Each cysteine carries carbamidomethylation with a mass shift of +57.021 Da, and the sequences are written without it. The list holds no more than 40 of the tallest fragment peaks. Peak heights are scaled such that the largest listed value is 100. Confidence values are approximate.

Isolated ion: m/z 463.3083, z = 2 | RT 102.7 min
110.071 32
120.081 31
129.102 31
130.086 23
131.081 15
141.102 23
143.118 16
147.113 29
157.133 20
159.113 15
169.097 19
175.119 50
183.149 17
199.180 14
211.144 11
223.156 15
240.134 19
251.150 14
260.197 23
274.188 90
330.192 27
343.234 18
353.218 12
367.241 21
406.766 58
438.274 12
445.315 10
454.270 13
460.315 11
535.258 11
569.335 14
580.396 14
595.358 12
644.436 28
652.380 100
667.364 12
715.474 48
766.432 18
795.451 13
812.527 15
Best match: LPAAITVLK [near certain, 99%]
Chemical formula: C44H80N10O11; Precursor mass error: +1.3 ppm; Explained intensity: 35%; Protein match: Murein polymerase (ponA2, A0A5R1Z6W3); Measured neutral mass: 924.602 Da; Residues whose order the peaks leave open: T6-V7
Interpreted peaks:
110.071 32 ?
120.081 31 ?
129.102 31 y1-H2O
130.086 23 y1-NH3
131.081 15 ?
141.102 23 ?
143.118 16 ?
147.113 29 y1
157.133 20 ?
159.113 15 ?
169.097 19 ?
175.119 50 ?
183.149 17 a2
199.180 14 ?
211.144 11 b2
223.156 15 ?
240.134 19 PAA internal
251.150 14 ?
260.197 23 y2
274.188 90 ?
330.192 27 ?
343.234 18 ?
353.218 12 b4
367.241 21 ?
406.766 58 y8^2
438.274 12 ?
445.315 10 ?
454.270 13 PAAIT internal
460.315 11 y4
535.258 11 ?
569.335 14 ?
580.396 14 ?
595.358 12 ?
644.436 28 y6
652.380 100 ?
667.364 12 ?
715.474 48 y7
766.432 18 ?
795.451 13 ?
812.527 15 y8

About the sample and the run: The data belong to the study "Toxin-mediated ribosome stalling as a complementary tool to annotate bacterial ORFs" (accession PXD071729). The sample was prepared from Mycobacterium tuberculosis H37Rv. Proteins were cut into peptides with trypsin. MS/MS acquired on Orbitrap Eclipse.